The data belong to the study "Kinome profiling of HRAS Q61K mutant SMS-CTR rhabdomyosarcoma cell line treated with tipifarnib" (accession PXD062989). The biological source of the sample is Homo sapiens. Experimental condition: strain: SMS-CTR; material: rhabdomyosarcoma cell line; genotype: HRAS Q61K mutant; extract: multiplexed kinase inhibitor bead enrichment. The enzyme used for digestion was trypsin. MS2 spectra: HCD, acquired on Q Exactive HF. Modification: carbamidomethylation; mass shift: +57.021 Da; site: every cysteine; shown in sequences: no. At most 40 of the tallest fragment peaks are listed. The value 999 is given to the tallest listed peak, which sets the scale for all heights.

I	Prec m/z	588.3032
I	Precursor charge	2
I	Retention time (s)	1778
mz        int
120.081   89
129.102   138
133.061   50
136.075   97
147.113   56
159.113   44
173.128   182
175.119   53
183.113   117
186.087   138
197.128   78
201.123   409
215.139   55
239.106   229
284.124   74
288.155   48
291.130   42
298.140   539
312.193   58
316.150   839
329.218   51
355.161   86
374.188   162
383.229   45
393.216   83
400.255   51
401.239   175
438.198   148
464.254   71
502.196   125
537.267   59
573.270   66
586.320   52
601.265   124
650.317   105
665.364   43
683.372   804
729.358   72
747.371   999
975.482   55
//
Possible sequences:
* LSDIPGEAM(ox)VK: high, 99%
PTMs: oxidation on M9
Formula: C50H86N12O18S
Mass error: +1.3 ppm
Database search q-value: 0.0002
Source protein: Casein kinase II subunit beta (CSNK2B, P67870)
Protein positions: 124-134
Neutral mass: 1174.592 Da
Specificity: one end was not made by the enzyme
Ion assignments:
y1-H2O 129.102
y1 147.113
a2 173.128
b2-H2O 183.113
b2 201.123
int(PGE) 284.124
a3 288.155
b3-H2O 298.140
b3 316.150
y3-CH4SO 329.218
int(PGEA) 355.161
y7(2+) 374.188
y3 393.216
y4-CH4SO 400.255
y4 464.254
int(PGEAM(ox)) 502.196
y6-CH4SO 586.320
int(PGEAM(ox)V) 601.265
y6 650.317
y7-CH4SO 683.372
y7-H2O 729.358
y7 747.371
y9 975.482